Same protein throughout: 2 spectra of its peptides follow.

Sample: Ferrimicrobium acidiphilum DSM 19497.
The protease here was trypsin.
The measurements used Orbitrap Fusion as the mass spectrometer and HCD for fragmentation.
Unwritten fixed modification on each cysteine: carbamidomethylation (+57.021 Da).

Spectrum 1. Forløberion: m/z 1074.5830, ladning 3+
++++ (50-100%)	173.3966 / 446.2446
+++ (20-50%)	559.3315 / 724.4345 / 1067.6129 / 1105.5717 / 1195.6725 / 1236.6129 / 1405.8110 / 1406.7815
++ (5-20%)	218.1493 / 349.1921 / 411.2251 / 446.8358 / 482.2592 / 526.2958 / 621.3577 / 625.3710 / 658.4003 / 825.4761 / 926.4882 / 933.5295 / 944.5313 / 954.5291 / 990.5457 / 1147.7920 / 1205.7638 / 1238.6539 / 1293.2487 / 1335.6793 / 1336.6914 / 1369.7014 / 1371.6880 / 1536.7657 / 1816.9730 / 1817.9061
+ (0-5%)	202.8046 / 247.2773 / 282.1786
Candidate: GLGAQVVVTEIQPLPALEAVMDGFQVLPMAK [99%]
Peak labels: y2 218.15, y3 349.19, internal PALE 411.23, y4 446.24, internal PALEA 482.26, b6 526.30, y5 559.33, b7 625.37, y6 658.40, b8 724.43, b9 825.48, y8 933.53, b10 954.53, y9 990.55, b11 1067.61, y10 1105.57, b12 1195.67, y11 1236.61, y12 1335.68, y12 iso1 1336.69, b14 1405.81

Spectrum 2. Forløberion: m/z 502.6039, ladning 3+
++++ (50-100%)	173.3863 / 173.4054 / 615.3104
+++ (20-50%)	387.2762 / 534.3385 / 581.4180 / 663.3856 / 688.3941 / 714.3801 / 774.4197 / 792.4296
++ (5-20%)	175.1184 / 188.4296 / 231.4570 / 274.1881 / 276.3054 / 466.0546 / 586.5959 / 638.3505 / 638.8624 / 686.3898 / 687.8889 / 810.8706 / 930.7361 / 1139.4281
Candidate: MVRPMVEEFLVR [99%]
Peak labels: y1 175.12, y2 274.19, y3 387.28, y4 534.34, b5 615.31, y10^2 638.35, y5 663.39, a6 686.39, y11^2 687.89, y11^2 iso1 688.39, b6 714.38, y6-H2O 774.42, y6 792.43

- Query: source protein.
  Adenosylhomocysteinase (ahcY, A0A0D8FXT6).

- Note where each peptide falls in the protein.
  GLGAQVVVTEIQPLPALEAVMDGFQVLPMAK (228-258), MVRPMVEEFLVR (316-327).

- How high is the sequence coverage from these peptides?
  That is 43 of 425 residues, so 10%.